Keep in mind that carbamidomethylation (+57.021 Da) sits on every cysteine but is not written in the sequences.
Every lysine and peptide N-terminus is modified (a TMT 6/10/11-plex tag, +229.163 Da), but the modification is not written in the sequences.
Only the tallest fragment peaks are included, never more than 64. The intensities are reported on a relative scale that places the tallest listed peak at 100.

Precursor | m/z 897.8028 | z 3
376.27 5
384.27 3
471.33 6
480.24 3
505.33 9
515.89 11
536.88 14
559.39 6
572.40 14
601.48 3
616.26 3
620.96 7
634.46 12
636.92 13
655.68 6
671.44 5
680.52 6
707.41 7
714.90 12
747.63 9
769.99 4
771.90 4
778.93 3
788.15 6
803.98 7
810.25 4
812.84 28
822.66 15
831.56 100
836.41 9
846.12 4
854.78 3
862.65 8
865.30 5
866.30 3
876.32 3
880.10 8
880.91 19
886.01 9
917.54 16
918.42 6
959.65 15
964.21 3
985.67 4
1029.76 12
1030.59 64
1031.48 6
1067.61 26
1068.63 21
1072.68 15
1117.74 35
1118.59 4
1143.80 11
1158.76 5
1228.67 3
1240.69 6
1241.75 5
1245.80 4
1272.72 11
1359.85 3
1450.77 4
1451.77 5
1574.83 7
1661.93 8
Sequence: QICQSILAESSQSPADLEEK
Chance of being right: 99%
Chemical formula: C108[13C]8H193N27[15N]2O41S
Monoisotopic mass: 2690.3839 Da
Precursor error: +1.0 ppm
Share of listed intensity explained: 66%
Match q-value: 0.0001
Protein: Ubl carboxyl-terminal hydrolase 18 (USP18, Q9UMW8)
Residues: 10-29
Taxon: Homo sapiens
Measured neutral mass: 2690.387 Da
Order taken from the database: Q1-I2, C3-I6
Ion assignments:
y1: 376.27
y2: 505.33
y3: 634.46
y4: 747.63
y5: 862.65
y7: 1030.59
y7++: 515.89
y8: 1117.74
y8++: 559.39
y9: 1245.80
b2: 471.33
b6: 959.65
b7: 1072.68
b7++: 536.88
b8: 1143.80
b8++: 572.40
b9: 1272.72
b9++: 636.92
b10: 1359.85
b10++: 680.52
b12: 1574.83
b12++: 788.15
b13: 1661.93
b13++: 831.56
b14++: 880.10
b17++: 1029.76
y9-NH3: 1228.67
b10-H2O++: 671.44
b11-H2O++: 714.90
b13-H2O++: 822.66
b16-H2O++: 964.21
y7 M+1: 1031.48
y8 M+1: 1118.59

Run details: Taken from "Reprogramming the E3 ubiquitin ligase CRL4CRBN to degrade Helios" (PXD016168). The sample material stems from Homo sapiens. Recorded for this sample: run type: fraction series; strain: Jurkat; material: cells; health: T-cell acute lymphoblastic leukemia cell line; time: 4 hours; tmt channels: vehicle (DMSO) x3, ALV1 1 µM, ALV2 1 µM; fraction: 19. Cleaved with trypsin. Fragment spectra were generated by CID and measured on Orbitrap Fusion Lumos. Fragment masses are of low resolution, good to about 0.5 m/z.